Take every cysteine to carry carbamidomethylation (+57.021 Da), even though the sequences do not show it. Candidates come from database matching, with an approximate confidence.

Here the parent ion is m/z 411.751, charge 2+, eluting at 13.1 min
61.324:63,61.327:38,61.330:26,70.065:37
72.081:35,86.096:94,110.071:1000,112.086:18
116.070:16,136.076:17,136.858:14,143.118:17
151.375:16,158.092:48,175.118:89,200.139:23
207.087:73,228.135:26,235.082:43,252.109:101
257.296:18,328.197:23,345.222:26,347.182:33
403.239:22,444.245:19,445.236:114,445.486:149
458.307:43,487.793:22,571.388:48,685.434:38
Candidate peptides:
1. HNLLGIR [high]
Mods: none
Monoisotopic mass: 821.4872 Da
Matched intensity: 71%
Backbone bonds with an ion: 5 of 6
Residues the ladder does not order: G5-I6
Assigned peaks:
| m/z | ion |
|---|---|
| 86.096 | imm L/I |
| 110.071 | imm H |
| 112.086 | imm R-NH3 |
| 158.092 | y1-NH3 |
| 175.118 | y1 |
| 200.139 | internal NL-CO |
| 228.135 | internal NL |
| 235.082 | b2-NH3 |
| 252.109 | b2 |
| 328.197 | y3-NH3 |
| 345.222 | y3 |
| 347.182 | b3-H2O |
| 403.239 | precursor-NH3++ |
| 458.307 | y4 |
| 571.388 | y5 |
| 685.434 | y6 |

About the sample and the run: Digestion: trypsin. Data were collected with HCD fragmentation on Q Exactive.